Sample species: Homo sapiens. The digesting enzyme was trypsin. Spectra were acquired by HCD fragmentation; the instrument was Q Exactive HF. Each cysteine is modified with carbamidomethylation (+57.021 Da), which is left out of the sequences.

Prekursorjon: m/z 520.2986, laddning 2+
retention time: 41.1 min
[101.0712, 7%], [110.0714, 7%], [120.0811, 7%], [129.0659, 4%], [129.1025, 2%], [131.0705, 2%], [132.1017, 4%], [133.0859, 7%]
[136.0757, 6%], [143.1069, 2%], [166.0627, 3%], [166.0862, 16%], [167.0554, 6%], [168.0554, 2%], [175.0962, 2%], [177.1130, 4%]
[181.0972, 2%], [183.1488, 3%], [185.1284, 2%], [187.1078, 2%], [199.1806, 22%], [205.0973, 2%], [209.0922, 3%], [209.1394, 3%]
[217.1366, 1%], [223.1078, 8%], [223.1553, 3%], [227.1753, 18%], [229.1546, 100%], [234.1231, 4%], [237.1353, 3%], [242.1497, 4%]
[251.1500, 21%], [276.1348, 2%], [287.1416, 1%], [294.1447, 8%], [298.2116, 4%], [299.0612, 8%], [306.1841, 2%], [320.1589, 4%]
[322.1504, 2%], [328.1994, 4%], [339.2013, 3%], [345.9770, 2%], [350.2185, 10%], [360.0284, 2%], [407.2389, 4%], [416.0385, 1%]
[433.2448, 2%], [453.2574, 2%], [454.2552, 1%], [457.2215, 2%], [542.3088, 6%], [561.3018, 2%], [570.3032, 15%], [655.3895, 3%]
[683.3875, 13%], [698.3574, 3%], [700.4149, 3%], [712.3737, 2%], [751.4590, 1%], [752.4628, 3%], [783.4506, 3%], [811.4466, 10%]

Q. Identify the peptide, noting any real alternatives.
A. LHVGYLQPL (confidence 99%)

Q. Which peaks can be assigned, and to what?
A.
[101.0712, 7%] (immonium Q), [110.0714, 7%] (immonium H), [120.0811, 7%] (?), [129.0659, 4%] (?), [129.1025, 2%] (?), [131.0705, 2%] (?), [132.1017, 4%] (y1), [133.0859, 7%] (?)
[136.0757, 6%] (immonium Y), [143.1069, 2%] (?), [166.0627, 3%] (?), [166.0862, 16%] (?), [167.0554, 6%] (?), [168.0554, 2%] (?), [175.0962, 2%] (?), [177.1130, 4%] (?)
[181.0972, 2%] (?), [183.1488, 3%] (?), [185.1284, 2%] (?), [187.1078, 2%] (?), [199.1806, 22%] (?), [205.0973, 2%] (?), [209.0922, 3%] (?), [209.1394, 3%] (internal HV-CO)
[217.1366, 1%] (?), [223.1078, 8%] (?), [223.1553, 3%] (a2), [227.1753, 18%] (?), [229.1546, 100%] (y2), [234.1231, 4%] (?), [237.1353, 3%] (internal HV), [242.1497, 4%] (internal LQ)
[251.1500, 21%] (b2), [276.1348, 2%] (?), [287.1416, 1%] (?), [294.1447, 8%] (?), [298.2116, 4%] (?), [299.0612, 8%] (?), [306.1841, 2%] (?), [320.1589, 4%] (internal VGY)
[322.1504, 2%] (?), [328.1994, 4%] (?), [339.2013, 3%] (y3-H2O), [345.9770, 2%] (?), [350.2185, 10%] (b3), [360.0284, 2%] (?), [407.2389, 4%] (b4), [416.0385, 1%] (?)
[433.2448, 2%] (internal VGYL), [453.2574, 2%] (?), [454.2552, 1%] (?), [457.2215, 2%] (internal HVGY), [542.3088, 6%] (a5), [561.3018, 2%] (?), [570.3032, 15%] (b5), [655.3895, 3%] (a6)
[683.3875, 13%] (b6), [698.3574, 3%] (?), [700.4149, 3%] (?), [712.3737, 2%] (?), [751.4590, 1%] (?), [752.4628, 3%] (?), [783.4506, 3%] (a7), [811.4466, 10%] (b7)